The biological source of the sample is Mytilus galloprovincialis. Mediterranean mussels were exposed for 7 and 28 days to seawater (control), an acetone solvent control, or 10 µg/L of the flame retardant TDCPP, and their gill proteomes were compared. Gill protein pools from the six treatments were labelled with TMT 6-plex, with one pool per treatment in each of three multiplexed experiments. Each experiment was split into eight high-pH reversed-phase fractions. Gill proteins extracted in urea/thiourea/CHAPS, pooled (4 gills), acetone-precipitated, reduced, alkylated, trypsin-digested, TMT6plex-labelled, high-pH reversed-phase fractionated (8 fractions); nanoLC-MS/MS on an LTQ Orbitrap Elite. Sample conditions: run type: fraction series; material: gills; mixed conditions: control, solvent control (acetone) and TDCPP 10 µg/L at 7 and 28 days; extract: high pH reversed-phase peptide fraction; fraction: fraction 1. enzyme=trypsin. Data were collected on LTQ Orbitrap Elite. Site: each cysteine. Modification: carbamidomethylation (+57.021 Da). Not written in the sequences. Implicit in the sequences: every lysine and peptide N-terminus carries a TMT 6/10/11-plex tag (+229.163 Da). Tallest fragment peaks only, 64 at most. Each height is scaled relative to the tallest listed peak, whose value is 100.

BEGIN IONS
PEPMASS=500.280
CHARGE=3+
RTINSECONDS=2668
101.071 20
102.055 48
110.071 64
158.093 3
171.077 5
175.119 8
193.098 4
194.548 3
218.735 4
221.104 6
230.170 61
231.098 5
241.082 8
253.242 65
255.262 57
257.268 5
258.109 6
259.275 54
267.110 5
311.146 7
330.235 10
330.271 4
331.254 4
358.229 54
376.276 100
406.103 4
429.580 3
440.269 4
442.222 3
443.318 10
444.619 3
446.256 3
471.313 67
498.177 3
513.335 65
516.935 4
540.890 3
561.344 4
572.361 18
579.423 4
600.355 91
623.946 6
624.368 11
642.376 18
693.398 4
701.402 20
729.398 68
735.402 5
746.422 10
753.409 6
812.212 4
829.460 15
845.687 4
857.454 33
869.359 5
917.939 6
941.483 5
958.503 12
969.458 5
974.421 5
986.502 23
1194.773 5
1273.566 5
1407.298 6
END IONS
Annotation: 376.276 = y1+ +K, 513.335 = y2+ +H, 642.376 = y3+ +E, 358.229 = b1+ +Q, 471.313 = b2+ +L, 600.355 = b3+ +E, 729.398 = b4+ +E, 857.454 = b5+ +Q, 986.502 = b6+ +E, 624.368 = y3-H2O+, 753.409 = y4-NH3+, 330.235 = a1+, 443.318 = a2+, 572.361 = a3+, 701.402 = a4+, 829.460 = a5+, 958.503 = a6+, 258.109 = internal EQ, 267.110 = internal EH, 101.071 = imm. Q, 102.055 = imm. E, 110.071 = imm. H, 230.170 = whole tag
Sequences that fit:
#1 QLEEQEHK, probability 0.99
Modified residues: only the fixed ones
Elemental formula: C59[13C]8H109N15[15N]2O21
Calculated monoisotopic mass: 1497.8193 Da
Matched intensity: 70%
Bonds covered: 7 of 7
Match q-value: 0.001
Source protein: Meiosis-specific nuclear structural protein 1 (MGAL_10B002829, A0A8B6FQY4)
Taxon: Mytilus galloprovincialis
Neutral mass: 1497.818 Da
Order taken from the database: none